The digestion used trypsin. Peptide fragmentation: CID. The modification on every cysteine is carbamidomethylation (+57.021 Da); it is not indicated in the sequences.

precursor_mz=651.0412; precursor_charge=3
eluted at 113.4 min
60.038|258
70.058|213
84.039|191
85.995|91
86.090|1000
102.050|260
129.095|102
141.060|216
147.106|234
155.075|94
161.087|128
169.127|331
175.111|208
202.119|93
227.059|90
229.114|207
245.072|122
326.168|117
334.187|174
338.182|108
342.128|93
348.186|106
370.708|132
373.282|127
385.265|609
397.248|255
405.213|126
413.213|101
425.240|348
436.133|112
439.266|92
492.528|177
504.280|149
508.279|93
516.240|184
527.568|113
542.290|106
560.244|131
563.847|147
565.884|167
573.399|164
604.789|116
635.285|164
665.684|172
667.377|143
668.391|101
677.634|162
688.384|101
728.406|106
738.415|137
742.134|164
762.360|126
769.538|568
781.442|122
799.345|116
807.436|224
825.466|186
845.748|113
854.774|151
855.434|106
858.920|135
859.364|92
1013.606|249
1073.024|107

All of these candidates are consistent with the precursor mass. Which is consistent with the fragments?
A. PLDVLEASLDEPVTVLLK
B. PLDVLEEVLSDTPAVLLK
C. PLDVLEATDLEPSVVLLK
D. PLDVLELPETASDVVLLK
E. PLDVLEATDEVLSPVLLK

A, PLDVLEASLDEPVTVLLK. Matched b and y ions by option: 9 for A, 4 for B, 5 for C, 4 for D and 6 for E.

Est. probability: 0.99
Peaks accounted for: y_3 (373.28); y_5 (573.40); y_7^2 (385.27); y_9 (1013.61); y_10^2 (563.85); b_3 (326.17); b_4 (425.24); b_6 (667.38); b_7 (738.42); b_8-H2O (807.44); a_4 (397.25)